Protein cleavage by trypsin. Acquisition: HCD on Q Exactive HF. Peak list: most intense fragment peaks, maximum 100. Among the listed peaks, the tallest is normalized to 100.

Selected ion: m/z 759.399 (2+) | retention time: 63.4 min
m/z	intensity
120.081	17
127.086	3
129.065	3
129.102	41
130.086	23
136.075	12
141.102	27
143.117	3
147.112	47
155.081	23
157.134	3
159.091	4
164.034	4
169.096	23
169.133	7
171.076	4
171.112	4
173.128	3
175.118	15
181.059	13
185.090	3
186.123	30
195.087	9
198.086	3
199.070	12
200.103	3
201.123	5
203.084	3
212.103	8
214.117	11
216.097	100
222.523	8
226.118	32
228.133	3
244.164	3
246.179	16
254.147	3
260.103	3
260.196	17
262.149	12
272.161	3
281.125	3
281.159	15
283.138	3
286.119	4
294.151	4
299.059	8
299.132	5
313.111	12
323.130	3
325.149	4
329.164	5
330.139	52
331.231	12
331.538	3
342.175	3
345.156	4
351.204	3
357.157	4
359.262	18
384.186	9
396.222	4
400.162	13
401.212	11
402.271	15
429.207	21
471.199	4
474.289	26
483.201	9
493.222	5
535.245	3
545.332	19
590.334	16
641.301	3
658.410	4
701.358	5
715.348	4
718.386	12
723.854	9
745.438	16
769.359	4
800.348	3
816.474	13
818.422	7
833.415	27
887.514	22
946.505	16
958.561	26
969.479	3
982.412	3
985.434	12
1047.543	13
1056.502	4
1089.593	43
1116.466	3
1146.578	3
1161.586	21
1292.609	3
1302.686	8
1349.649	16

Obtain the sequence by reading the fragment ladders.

The 2+ precursor ion, m/z 759.399, has neutral mass 1516.783 Da.

From a start of water plus a proton (19.018), the y ions read from the C-terminal end:
y1 147.112: +128.094 = K
y2 246.179: +99.067 = V
y3 359.262: +113.083 = L/I
y4 474.289: +115.027 = a mass that would fit D
y5 545.332: +71.043 = A
y6 658.410: +113.078 = L/I
y7 745.438: +87.028 = S
y8 816.474: +71.036 = A
y9 887.514: +71.040 = A
y10 958.561: +71.047 = A
y11 1089.593: +131.032 = M
From the end of the y ladder to the whole peptide (MH+): 428.20 = an unassigned stretch

b series, read from the N-terminus, beginning at a proton (1.007):
b2 216.097: +215.090 = a gap, perhaps N + T, or Q + S
b3 330.139: +114.042 = N
b4 429.207: +99.068 = V

What the steps support is {215.090}NVMAAASLA{115.027}LVK; they leave the rest open. Read L as L or I.

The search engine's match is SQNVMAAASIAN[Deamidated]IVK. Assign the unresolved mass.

The gap of 215.090 is SQ, calculated 215.091.
The gap of 115.027 is N[Deamidated], calculated 115.027.
Calculated mass 1516.792 Da; observed 1516.783 Da.

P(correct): 99%
Marked peaks:
  129.102 y1-H2O
  130.086 y1-NH3
  147.112 y1
  173.128 internal SI-CO
  186.123 internal NV-CO
  198.086 b2-H2O
  199.070 b2-NH3
  201.123 internal SI
  203.084 internal MA
  214.117 internal NV
  216.097 b2
  246.179 y2
  254.147 internal ASI-H2O
  272.161 internal ASI
  313.111 b3-NH3
  330.139 b3
  342.175 internal QNV
  345.156 internal NVM
  359.262 y3
  401.212 a4
  429.207 b4
  474.289 y4
  545.332 y5
  658.410 y6
  745.438 y7
  816.474 y8
  887.514 y9
  958.561 y10
  1089.593 y11